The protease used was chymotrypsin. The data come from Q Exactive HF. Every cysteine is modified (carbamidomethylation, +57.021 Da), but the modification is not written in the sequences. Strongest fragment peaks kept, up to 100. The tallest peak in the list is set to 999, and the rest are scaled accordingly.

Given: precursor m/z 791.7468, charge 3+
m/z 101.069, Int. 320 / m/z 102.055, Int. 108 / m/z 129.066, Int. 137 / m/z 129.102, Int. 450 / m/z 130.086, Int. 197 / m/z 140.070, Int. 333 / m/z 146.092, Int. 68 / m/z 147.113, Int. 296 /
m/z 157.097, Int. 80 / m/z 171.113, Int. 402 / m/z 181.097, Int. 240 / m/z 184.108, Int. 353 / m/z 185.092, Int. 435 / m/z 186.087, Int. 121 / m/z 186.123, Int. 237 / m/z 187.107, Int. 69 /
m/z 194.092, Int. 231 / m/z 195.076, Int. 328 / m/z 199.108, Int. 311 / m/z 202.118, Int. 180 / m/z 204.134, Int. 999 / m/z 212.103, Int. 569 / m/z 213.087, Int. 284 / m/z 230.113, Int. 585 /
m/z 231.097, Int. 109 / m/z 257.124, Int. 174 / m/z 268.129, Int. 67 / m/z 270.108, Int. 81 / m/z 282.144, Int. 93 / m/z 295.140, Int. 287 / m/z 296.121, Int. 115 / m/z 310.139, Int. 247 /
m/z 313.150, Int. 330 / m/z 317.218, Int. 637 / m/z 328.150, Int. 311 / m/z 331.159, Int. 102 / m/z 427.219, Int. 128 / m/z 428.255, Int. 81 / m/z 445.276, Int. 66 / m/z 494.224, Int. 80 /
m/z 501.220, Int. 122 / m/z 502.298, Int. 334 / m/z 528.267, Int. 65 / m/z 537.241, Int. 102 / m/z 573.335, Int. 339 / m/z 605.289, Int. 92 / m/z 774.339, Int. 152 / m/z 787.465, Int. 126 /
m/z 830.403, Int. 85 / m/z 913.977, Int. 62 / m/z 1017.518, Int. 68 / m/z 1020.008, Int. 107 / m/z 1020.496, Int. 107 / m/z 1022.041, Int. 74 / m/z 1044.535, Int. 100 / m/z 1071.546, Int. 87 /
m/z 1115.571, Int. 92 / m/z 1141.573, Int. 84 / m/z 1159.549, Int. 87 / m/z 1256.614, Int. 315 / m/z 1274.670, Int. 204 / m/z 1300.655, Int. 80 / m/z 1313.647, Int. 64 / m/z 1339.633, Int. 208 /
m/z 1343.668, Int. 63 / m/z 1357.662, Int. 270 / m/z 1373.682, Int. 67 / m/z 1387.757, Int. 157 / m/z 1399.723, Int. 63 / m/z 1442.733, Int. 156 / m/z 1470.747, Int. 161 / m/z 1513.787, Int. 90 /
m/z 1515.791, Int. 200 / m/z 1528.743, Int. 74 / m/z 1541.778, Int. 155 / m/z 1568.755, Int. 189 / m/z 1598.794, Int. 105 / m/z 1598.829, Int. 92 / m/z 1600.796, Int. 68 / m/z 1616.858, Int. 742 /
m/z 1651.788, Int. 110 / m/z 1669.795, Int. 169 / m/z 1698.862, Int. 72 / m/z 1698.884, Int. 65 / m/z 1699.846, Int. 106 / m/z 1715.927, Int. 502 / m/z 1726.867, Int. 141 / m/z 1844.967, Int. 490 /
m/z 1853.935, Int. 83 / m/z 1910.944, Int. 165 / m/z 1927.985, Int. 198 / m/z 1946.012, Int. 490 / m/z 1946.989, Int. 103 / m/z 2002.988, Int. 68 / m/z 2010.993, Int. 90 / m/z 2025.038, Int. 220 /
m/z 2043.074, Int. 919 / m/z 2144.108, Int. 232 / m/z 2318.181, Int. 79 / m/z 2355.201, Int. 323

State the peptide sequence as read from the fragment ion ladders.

The precursor has m/z 791.7468 and charge 3+, which gives a neutral mass of 2372.219 Da.

y ladder, starting at 19.018 for water plus a proton, read from the C-terminus:
y1 147.113: +128.095 = K
y2 204.134: +57.021 = G
y3 317.218: +113.084 = L/I
y4 445.276: +128.058 = Q
y5 502.298: +57.022 = G
y6 573.335: +71.037 = A
y8 787.465: +214.130 = possibly L/I + T (order not shown)
y10 1017.518: +230.053 = maybe D + D
y12 1274.670: +257.152 = possibly E + K, or R + T (order not shown)
y13 1387.757: +113.087 = L/I
y15 1616.858: +229.101 = possibly Q + T (order not shown)
y16 1715.927: +99.069 = V
y17 1844.967: +129.040 = E
y18 1946.012: +101.045 = T
y19 2043.074: +97.062 = P
y20 2144.108: +101.034 = T
Last y ion to whole peptide (MH+): 229.12 = possibly Q + T (order not shown)

For the b series, read from the N-terminus and start from a proton (1.007):
b2 230.113: +229.106 = possibly Q + T (order not shown)
b3 331.159: +101.046 = T

Reading, N- to C-terminus: [229.106 Da]TPTEV[229.101 Da]L[257.152 Da][230.053 Da][214.130 Da]AGQLGK (unresolved stretches are given as masses). L = Leu or Ile.

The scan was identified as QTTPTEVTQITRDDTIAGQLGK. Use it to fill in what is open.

The gap of 229.106 is QT, calculated 229.106.
The gap of 229.101 is TQ, calculated 229.106.
The gap of 257.152 is TR, calculated 257.149.
The gap of 230.053 is DD, calculated 230.054.
The gap of 214.130 is TI, calculated 214.132.
Peptide mass: 2372.218 Da (calculated).

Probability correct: 0.99
Matched peaks: 102.06 Imm-E, 129.07 int(AG), 129.10 y1-H2O, 130.09 y1-NH3, 147.11 y1, 171.11 int(LG), 181.10 int(TP-H2O), 186.09 int(GQ), 186.12 y2-H2O, 187.11 y2-NH3, 199.11 int(TP), 202.12 a2, 204.13 y2, 212.10 b2-H2O, 213.09 b2-NH3, 230.11 b2, 231.10 int(TE), 257.12 int(AGQ), 310.14 int(PTE-H2O), 313.15 b3-H2O, 317.22 y3, 328.15 int(PTE), 331.16 b3, 427.22 int(PTEV), 445.28 y4, 502.30 y5, 528.27 int(PTEVT), 573.34 y6, 787.47 y8, 913.98 y17-H2O++, 1017.52 y10, 1020.01 b19-H2O++, 1020.50 b19-NH3++, 1022.04 y19++, 1274.67 y12, 1387.76 y13, 1568.76 b14-H2O, 1616.86 y15, 1669.80 b15-H2O, 1715.93 y16, 1844.97 y17, 1853.94 b17-H2O, 1910.94 b18-H2O, 1946.01 y18, 2043.07 y19, 2144.11 y20